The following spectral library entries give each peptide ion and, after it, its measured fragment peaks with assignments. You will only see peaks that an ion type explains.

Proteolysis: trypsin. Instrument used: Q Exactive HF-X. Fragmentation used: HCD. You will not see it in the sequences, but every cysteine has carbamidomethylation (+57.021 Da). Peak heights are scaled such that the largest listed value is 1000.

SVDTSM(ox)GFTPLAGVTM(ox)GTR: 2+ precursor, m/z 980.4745
{159.115, 73} "a2"
{175.122, 49} "y1"
{187.110, 62} "b2"
{217.085, 54} "int(DT)"
{302.139, 75} "b3"
{333.192, 79} "y3"
{403.187, 84} "b4"
{472.211, 73} "b5-H2O"
{581.279, 203} "y5"
{619.246, 84} "b6-H2O"
{673.375, 69} "y7-CH4SO"
{676.268, 58} "b7-H2O"
{737.370, 265} "y7"
{744.413, 62} "y8-CH4SO"
{777.346, 46} "b8-CH4SO"
{808.410, 229} "y8"
{823.338, 61} "b8-H2O"
{841.344, 52} "b8"
{878.402, 52} "b9-CH4SO"
{924.388, 79} "b9-H2O"
{942.402, 64} "b9"
{954.550, 330} "y10-CH4SO"
{1018.548, 1000} "y10"
{1055.599, 132} "y11-CH4SO"
{1119.598, 431} "y11"
{1259.692, 106} "y13-CH4SO"
{1266.668, 82} "y12"
{1323.691, 230} "y13"
{1406.722, 46} "y14-CH4SO"
{1470.724, 61} "y14"
Est. probability: 99%

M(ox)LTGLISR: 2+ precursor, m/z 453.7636
{175.121, 118} "y1"
{197.131, 229} "b2-CH4SO"
{199.183, 264} "int(LI-CO)"
{215.142, 47} "int(LT)"
{227.178, 58} "int(LI)"
{233.135, 775} "a2"
{261.130, 324} "b2"
{262.156, 147} "y2"
{362.179, 61} "b3"
{375.241, 194} "y3"
{421.764, 244} "precursor-CH4SO++"
{444.760, 87} "precursor-H2O++"
{488.326, 75} "y4"
{545.348, 484} "y5"
{628.389, 119} "y6-H2O"
{646.397, 1000} "y6"
{759.481, 124} "y7"
Est. probability: 99%

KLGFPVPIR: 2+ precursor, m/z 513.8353
{120.082, 460} "imm F"
{175.121, 193} "y1"
{242.189, 129} "b2"
{368.236, 112} "y3-NH3"
{385.261, 106} "y3"
{581.384, 1000} "y5"
{728.450, 95} "y6"
{785.477, 963} "y7"
{898.561, 499} "y8"
Est. probability: 99%